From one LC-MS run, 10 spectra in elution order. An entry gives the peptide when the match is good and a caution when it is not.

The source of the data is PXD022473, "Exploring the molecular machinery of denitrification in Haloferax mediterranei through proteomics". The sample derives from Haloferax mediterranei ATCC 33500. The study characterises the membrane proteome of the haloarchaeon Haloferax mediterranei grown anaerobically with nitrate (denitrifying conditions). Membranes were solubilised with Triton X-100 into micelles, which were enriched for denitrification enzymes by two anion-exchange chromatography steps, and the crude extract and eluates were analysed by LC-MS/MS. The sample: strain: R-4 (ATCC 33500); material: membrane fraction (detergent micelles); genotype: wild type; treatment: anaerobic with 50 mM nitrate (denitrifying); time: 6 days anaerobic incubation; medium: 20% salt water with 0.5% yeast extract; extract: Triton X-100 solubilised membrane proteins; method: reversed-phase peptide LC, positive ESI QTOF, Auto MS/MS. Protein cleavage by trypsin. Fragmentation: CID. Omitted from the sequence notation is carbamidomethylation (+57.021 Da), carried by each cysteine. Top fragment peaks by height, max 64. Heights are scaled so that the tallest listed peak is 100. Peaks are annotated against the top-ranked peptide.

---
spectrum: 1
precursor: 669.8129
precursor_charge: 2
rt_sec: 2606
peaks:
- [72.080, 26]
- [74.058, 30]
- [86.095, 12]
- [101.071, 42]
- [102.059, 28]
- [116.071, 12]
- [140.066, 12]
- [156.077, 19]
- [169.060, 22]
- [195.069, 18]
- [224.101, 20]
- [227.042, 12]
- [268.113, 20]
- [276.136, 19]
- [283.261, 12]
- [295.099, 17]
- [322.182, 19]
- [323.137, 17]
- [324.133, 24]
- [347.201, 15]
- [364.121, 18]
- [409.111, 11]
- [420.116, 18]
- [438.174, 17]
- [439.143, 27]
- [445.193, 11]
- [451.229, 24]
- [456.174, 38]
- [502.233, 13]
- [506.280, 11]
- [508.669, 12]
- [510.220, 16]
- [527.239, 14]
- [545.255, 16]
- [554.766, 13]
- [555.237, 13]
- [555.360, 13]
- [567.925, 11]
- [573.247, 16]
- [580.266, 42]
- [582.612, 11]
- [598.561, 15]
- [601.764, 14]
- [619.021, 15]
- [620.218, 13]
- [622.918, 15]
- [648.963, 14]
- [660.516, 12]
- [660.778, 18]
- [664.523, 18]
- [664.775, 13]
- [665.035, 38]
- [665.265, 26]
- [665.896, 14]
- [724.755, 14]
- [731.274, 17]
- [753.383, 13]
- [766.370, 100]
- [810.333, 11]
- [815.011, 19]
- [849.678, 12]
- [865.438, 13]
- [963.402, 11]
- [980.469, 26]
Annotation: 322.18 (y2); 451.23 (y3); 580.27 (y4); 766.37 (y6); 865.44 (y7); 980.47 (y8); 554.77 (y9 2+); 573.25 (b5); 456.17 (b4-H2O); 555.24 (b5-H2O); 545.26 (a5); 445.19 (int. SVEE); 72.08 (Imm-V); 101.07 (Imm-Q)
Putative IDs:
#1 ETQDVSVEEFR - almost certain

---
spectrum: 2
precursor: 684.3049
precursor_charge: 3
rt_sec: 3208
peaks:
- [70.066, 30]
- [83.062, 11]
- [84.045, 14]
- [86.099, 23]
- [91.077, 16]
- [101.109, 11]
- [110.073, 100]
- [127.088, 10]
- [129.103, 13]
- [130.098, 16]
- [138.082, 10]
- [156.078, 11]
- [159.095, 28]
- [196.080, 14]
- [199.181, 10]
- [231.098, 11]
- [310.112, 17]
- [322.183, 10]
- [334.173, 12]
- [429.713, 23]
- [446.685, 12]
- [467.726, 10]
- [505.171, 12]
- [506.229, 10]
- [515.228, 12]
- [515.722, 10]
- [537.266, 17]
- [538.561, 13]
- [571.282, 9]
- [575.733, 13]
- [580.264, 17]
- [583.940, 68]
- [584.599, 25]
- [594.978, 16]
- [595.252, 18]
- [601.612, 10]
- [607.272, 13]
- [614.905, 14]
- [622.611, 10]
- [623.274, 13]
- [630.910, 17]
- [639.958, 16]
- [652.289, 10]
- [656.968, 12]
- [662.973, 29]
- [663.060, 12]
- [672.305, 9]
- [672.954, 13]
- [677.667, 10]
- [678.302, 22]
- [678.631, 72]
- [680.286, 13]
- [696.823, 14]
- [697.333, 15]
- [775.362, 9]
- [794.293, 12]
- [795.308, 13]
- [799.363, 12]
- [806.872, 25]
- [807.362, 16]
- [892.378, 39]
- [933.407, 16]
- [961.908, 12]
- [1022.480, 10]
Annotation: 680.29 (y5); 892.38 (y7); 446.69 (y7 2+); 515.23 (y8 2+); 607.27 (y10 2+); 806.87 (y14 2+); 583.94 (y15 3+); 595.25 (b5); 652.29 (b6); 1022.48 (b9); 580.26 (b10 2+); 506.23 (y8-H2O 2+); 662.97 (prec-CH4SO 3+); 678.30 (prec-H2O 3+); 678.63 (prec-NH3 3+); 310.11 (int. DHG); 322.18 (int. LAH); 70.07 (Imm-P); 84.05 (Imm-E-H2O); 110.07 (Imm-H); 159.10 (Imm-W)
Putative IDs:
#1 WDHGVGWLAHPDETM[Oxidation]QR - highly likely

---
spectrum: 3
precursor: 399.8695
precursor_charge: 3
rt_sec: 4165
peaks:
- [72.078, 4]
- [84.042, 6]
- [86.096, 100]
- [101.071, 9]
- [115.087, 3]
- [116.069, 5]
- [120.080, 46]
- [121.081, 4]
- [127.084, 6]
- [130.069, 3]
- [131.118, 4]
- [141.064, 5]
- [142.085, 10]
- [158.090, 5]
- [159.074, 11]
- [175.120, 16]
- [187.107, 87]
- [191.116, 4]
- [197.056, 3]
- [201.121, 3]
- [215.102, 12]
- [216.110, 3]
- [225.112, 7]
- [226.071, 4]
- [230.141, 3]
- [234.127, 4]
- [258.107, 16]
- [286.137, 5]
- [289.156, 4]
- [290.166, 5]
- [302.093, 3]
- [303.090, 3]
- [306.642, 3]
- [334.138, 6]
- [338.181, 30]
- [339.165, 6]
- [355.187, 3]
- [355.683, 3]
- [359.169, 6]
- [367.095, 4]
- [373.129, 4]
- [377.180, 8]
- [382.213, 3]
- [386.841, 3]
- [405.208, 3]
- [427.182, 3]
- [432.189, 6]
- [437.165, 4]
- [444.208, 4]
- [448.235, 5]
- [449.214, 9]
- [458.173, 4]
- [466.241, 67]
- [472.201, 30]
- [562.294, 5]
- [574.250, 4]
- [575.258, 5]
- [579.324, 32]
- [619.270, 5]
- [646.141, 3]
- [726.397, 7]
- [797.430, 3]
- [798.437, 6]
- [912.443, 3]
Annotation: 175.12 (y1); 338.18 (y2); 466.24 (y3); 579.32 (y4); 290.17 (y4 2+); 726.40 (y5); 797.43 (y6); 912.44 (y7); 215.10 (b2); 286.14 (b3); 472.20 (b5); 619.27 (b6); 158.09 (y1-NH3); 449.21 (y3-NH3); 225.11 (y3-NH3 2+); 562.29 (y4-NH3); 355.19 (y5-NH3 2+); 187.11 (a2); 444.21 (a5); 258.11 (int. ADA); 334.14 (int. DAF); 72.08 (Imm-V); 86.10 (Imm-L/I); 101.07 (Imm-Q); 120.08 (Imm-F); 121.08 (Imm-F isotope)
Putative IDs:
#1 DVADAFLQYR - almost certain

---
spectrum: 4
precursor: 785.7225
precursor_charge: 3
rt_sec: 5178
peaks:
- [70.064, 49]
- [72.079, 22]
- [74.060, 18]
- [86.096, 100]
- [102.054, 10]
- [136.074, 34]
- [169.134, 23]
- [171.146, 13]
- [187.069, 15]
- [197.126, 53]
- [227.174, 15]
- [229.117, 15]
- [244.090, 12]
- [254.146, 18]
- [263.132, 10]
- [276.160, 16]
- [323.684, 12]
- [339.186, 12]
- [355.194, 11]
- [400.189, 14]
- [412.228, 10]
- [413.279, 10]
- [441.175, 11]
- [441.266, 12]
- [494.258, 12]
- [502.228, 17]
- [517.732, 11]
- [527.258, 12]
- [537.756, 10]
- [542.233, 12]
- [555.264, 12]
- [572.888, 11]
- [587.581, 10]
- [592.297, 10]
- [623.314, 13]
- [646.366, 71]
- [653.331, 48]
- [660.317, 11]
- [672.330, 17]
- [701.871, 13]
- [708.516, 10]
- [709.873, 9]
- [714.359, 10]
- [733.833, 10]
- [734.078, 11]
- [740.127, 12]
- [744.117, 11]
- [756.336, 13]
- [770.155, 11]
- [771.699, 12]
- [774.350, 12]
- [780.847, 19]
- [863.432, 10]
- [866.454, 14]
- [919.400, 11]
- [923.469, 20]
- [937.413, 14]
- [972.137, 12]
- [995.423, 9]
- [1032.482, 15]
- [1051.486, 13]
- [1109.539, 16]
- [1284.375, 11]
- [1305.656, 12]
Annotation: 646.37 (y5); 323.68 (y5 2+); 866.45 (y7); 923.47 (y8); 1109.54 (y10); 1305.66 (y12); 653.33 (y12 2+); 709.87 (y13 2+); 229.12 (b2); 774.35 (b7); 937.41 (b8); 756.34 (b7-H2O); 919.40 (b8-H2O); 1032.48 (b9-H2O); 169.13 (int. PV-CO); 187.07 (int. GE); 197.13 (int. PV); 244.09 (int. GEG); 70.06 (Imm-P); 72.08 (Imm-V); 74.06 (Imm-T); 86.10 (Imm-L/I); 102.05 (Imm-E); 136.07 (Imm-Y)
Putative IDs:
#1 LDETDTVYIPVGEGGYPQFVR - highly likely

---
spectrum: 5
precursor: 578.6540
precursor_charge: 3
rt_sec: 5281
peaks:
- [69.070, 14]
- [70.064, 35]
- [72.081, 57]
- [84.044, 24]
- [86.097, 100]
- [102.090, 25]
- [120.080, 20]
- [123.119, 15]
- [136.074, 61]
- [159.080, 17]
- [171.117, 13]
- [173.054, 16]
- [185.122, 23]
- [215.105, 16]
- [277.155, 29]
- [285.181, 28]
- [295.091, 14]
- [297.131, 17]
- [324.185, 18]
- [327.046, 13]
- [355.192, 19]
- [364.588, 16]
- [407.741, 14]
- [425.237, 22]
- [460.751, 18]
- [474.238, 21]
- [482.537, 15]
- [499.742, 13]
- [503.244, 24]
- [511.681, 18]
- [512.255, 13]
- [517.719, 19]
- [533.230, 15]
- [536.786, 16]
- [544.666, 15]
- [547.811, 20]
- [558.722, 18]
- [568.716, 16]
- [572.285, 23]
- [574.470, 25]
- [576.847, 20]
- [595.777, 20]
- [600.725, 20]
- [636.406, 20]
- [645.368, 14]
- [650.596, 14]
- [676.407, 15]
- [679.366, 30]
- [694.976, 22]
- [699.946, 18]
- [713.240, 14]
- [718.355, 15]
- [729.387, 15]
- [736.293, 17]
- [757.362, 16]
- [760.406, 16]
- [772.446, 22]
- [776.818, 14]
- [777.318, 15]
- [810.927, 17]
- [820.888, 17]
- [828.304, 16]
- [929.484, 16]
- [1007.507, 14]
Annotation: 810.93 (y15 2+); 277.16 (b2); 645.37 (b6); 536.79 (y10-NH3 2+); 929.48 (b9-H2O); 70.06 (Imm-P); 84.04 (Imm-Q-NH3); 86.10 (Imm-L/I); 136.07 (Imm-Y)
Putative IDs:
#1 IYTPGLSQSILDGITR - about even

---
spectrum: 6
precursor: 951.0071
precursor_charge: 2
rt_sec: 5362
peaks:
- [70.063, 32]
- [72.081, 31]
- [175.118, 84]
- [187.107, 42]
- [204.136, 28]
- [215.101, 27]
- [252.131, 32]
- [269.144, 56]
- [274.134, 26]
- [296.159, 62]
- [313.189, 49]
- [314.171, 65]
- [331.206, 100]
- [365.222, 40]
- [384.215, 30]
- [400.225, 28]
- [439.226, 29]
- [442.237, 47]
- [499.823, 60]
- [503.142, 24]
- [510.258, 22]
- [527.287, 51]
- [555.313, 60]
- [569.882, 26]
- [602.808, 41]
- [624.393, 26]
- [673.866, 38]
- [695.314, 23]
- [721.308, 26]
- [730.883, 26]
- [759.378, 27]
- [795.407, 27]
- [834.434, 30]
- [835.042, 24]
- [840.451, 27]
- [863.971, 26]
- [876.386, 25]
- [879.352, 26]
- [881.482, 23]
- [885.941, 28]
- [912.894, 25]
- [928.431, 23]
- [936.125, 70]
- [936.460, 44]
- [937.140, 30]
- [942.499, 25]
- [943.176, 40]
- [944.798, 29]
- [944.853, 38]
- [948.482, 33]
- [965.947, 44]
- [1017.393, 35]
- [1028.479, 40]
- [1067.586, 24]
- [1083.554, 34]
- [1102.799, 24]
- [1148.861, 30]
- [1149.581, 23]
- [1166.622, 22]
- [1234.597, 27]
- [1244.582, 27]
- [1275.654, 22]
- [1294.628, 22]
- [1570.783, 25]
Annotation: 175.12 (y1); 331.21 (y3); 602.81 (y10 2+); 1275.65 (y11); 215.10 (b2); 314.17 (b3); 442.24 (b4); 555.31 (b5); 834.43 (b8); 948.48 (b9); 510.26 (b10 2+); 1294.63 (b12); 1570.78 (b14); 296.16 (b3-H2O); 1149.58 (b11-NH3); 187.11 (a2); 942.50 (prec-NH3 2+); 72.08 (Imm-V)
Putative IDs:
#1 DVVQLAAHNAFQYIGVR - almost certain

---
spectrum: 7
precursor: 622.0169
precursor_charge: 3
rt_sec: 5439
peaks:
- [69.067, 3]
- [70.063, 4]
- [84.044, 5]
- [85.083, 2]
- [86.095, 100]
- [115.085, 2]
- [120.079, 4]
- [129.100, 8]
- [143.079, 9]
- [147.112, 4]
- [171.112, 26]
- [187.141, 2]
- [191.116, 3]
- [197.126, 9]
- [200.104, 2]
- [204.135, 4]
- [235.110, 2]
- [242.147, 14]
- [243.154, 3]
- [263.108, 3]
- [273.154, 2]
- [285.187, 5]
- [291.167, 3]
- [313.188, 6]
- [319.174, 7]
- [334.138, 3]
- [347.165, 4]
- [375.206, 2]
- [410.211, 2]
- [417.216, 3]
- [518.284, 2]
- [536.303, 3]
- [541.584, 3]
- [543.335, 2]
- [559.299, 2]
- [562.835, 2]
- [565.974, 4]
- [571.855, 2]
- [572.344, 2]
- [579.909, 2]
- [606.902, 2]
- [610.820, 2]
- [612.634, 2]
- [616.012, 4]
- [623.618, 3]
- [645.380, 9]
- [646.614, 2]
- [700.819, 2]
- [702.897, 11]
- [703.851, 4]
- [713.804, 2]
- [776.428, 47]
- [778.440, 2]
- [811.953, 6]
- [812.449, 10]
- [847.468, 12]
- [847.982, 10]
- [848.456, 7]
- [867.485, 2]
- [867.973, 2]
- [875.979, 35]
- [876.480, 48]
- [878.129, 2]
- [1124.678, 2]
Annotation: 147.11 (y1); 204.14 (y2); 291.17 (y3); 543.34 (y10 2+); 571.86 (y11 2+); 645.38 (y12 2+); 702.90 (y13 2+); 776.43 (y14 2+); 811.95 (y15 2+); 847.47 (y16 2+); 875.98 (y17 2+); 171.11 (b2); 242.15 (b3); 313.19 (b4); 273.15 (y3-H2O); 1124.68 (y11-H2O); 562.84 (y11-H2O 2+); 778.44 (b15-H2O 2+); 616.01 (prec-H2O 3+); 200.10 (int. GAA); 334.14 (int. AFD); 70.06 (Imm-P); 86.10 (Imm-L/I); 120.08 (Imm-F); 812.45 (y15 2+ isotope); 876.48 (y17 2+ isotope)
Putative IDs:
#1 IGAAFDFGTLRPILTSGK - almost certain

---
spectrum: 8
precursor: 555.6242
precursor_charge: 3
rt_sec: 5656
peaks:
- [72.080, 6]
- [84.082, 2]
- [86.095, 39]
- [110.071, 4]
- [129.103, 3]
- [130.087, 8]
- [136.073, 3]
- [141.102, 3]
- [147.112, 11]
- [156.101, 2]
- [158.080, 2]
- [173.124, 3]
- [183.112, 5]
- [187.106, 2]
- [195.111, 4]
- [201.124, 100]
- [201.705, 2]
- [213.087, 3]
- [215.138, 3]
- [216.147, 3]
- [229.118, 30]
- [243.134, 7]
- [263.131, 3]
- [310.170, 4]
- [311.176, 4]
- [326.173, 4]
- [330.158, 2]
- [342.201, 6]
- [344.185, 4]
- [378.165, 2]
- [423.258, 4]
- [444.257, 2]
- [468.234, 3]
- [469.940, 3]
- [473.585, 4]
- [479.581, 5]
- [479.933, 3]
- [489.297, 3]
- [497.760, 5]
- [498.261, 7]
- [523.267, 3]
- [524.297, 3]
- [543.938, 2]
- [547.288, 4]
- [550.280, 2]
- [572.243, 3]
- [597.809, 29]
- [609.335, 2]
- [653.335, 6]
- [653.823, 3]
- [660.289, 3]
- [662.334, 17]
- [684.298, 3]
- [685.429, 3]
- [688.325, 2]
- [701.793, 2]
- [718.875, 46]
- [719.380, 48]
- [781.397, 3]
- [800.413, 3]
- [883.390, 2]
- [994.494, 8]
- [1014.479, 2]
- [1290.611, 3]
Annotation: 147.11 (y1); 423.26 (y3); 800.41 (y6); 994.49 (y8); 497.76 (y8 2+); 547.29 (y9 2+); 597.81 (y10 2+); 662.33 (y11 2+); 718.88 (y12 2+); 479.58 (y12 3+); 229.12 (b2); 342.20 (b3); 129.10 (y1-H2O); 130.09 (y1-NH3); 653.34 (y11-H2O 2+); 653.82 (y11-NH3 2+); 201.12 (a2); 215.14 (int. LE-CO); 243.13 (int. LE); 378.17 (int. YVD); 72.08 (Imm-V); 84.08 (Imm-K-NH3); 86.10 (Imm-L/I); 110.07 (Imm-H); 136.07 (Imm-Y); 719.38 (y12 2+ isotope)
Putative IDs:
#1 DILETVGHYVDIYK - almost certain

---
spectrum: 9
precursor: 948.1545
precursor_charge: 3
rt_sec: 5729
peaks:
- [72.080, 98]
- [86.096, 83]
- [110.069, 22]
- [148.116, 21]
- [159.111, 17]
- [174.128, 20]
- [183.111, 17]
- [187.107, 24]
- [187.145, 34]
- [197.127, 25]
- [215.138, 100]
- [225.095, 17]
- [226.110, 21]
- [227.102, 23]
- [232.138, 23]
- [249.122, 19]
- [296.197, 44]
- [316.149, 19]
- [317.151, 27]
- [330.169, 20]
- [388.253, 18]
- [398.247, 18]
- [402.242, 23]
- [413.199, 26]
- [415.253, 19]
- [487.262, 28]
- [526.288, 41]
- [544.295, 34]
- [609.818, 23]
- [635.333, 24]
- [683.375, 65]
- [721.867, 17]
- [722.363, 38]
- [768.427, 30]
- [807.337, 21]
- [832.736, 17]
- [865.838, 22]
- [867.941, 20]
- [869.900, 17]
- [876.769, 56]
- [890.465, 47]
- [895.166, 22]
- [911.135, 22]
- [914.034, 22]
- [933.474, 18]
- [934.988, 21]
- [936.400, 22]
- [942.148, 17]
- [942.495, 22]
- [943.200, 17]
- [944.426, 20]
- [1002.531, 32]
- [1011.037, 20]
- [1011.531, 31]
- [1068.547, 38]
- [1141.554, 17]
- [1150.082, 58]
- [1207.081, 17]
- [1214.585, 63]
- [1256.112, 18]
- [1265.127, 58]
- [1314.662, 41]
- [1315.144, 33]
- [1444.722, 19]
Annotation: 232.14 (y2); 402.24 (y4); 683.38 (y13 2+); 768.43 (y15 2+); 890.47 (y17 2+); 1011.04 (y19 2+); 1068.55 (y20 2+); 1150.08 (y21 2+); 1214.59 (y22 2+); 1265.13 (y23 2+); 1314.66 (y24 2+); 876.77 (y24 3+); 215.14 (b2); 415.25 (b4); 544.30 (b5); 1002.53 (y19-NH3 2+); 1141.55 (y21-NH3 2+); 1256.11 (y23-H2O 2+); 197.13 (b2-H2O); 296.20 (b3-H2O); 526.29 (b5-H2O); 187.15 (a2); 942.15 (prec-H2O 3+); 942.50 (prec-NH3 3+); 72.08 (Imm-V); 86.10 (Imm-L/I); 110.07 (Imm-H); 1011.53 (y19 2+ isotope)
Putative IDs:
#1 ITVTEYDQLDEGIDLTGHEVIVAVGR - highly likely

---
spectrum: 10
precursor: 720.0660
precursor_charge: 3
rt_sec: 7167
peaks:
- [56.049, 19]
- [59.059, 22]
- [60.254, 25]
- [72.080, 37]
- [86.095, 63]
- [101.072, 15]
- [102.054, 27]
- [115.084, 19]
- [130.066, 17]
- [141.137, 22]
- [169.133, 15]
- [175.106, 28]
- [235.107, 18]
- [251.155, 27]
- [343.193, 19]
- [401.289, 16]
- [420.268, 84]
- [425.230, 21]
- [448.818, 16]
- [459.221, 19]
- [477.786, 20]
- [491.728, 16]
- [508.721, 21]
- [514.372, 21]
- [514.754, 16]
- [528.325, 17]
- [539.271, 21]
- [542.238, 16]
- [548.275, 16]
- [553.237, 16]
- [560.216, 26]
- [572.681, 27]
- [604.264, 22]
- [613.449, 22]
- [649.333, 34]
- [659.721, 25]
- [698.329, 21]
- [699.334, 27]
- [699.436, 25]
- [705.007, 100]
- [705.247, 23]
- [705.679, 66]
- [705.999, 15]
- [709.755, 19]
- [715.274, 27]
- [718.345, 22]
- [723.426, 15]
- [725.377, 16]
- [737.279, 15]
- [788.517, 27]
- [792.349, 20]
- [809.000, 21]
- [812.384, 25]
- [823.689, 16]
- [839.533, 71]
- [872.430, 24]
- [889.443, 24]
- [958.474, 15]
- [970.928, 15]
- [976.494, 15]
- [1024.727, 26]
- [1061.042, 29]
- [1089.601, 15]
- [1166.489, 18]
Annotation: 401.29 (y3); 514.37 (y4); 613.45 (y5); 839.53 (y7); 420.27 (y7 2+); 477.79 (y8 2+); 976.49 (b9); 958.47 (b9-H2O); 101.07 (a2); 72.08 (Imm-V); 86.10 (Imm-L/I); 102.05 (Imm-E)
Putative IDs:
#1 GAIDYETLLEVDPEVLLIR - highly likely